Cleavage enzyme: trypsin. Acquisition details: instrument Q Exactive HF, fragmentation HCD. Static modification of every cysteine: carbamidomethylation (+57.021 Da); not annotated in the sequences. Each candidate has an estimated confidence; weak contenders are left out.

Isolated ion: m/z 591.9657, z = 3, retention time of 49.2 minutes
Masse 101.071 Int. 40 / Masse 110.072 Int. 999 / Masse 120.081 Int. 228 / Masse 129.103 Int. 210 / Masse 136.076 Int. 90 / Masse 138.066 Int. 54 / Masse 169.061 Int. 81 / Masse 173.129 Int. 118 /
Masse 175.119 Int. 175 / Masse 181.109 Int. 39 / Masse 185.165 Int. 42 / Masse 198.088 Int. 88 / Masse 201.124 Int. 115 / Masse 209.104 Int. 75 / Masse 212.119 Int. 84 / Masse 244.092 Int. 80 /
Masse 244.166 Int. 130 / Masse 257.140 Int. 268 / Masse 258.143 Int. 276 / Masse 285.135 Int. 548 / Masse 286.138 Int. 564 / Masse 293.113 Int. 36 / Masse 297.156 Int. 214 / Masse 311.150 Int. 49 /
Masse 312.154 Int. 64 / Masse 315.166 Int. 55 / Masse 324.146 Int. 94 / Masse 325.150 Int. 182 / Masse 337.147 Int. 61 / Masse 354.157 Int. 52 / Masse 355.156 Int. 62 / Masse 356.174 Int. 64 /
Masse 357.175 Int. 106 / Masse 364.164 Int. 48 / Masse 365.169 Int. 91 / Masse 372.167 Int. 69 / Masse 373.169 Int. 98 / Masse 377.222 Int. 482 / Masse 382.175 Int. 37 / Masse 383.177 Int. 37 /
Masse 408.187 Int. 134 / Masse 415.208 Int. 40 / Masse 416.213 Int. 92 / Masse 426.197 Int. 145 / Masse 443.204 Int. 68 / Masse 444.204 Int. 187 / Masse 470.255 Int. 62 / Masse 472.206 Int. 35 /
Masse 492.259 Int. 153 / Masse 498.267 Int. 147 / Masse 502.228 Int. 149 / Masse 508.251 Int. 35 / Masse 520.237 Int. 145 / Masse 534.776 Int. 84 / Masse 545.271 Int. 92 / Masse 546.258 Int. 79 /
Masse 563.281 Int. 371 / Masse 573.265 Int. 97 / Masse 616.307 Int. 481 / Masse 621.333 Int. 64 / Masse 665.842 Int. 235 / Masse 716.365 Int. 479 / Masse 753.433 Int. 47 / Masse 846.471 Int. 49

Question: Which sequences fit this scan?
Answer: EGGVTVYEADVRPPER [99%]

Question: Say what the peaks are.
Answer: 286.138 [int(ADV)]; 377.222 [y(6)^2]; 616.307 [y(10)^2]; 716.365 [y(12)^2]; 258.143 [int(GVT)]; 665.842 [y(11)^2]; 325.150 [b(4)-H2O]; 175.119 [y(1)]; 498.267 [y(4)]; 426.197 [b(5)-H2O]; 136.076 [immonium Y]; 534.776 [y(9)^2]; 169.061 [b(2)-H2O]; 244.092 [b(3)]; 470.255 [y(8)^2]; 315.166 [int(GGVT)]; 753.433 [y(6)]

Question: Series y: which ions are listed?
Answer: y1, y4, y6, y8, y9, y10, y11 and y12.

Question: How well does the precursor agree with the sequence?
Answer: Taking 591.9637 as the calculated m/z, the error equals +3.3 ppm.

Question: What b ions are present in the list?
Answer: b3.